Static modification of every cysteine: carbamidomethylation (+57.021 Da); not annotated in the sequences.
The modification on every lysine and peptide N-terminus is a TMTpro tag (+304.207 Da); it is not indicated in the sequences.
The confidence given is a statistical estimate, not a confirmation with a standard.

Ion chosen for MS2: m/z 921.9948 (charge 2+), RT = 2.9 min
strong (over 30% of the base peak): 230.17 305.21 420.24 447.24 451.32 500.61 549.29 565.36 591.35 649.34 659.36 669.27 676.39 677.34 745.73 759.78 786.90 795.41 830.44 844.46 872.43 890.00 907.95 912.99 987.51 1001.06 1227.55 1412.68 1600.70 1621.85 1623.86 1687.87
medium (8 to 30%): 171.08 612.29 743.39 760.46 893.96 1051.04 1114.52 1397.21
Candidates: {"DEQM[Oxidation]LNVQNK": 0.99}
PTMs: oxidation on M4 | Elemental formula: C65[13C]14H133N17[15N]4O26S | Precursor error: -2.8 ppm | Explained intensity: 33% | Bond coverage: 5 of 9 | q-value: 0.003 | Stretches of unproven order: M4-Q8
Marked peaks: whole tag 305.21 | b1 420.24 | y1 451.32 | b2 549.29 | y2 565.36 | a3 649.34 | y3-NH3 676.39 | b3 677.34 | precursor-CH4SO++ 890.00 | precursor-H2O++ 912.99 | b6-CH4SO 987.51

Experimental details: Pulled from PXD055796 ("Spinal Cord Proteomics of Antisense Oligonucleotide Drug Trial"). Sample species: Homo sapiens. Recorded for this sample: run type: fraction series; material: spinal cord tissue; extract: high-pH reversed-phase peptide fraction; fraction: 60. Digestion protease: trypsin. The fragmentation method was HCD, and the measurements were made on Orbitrap Astral.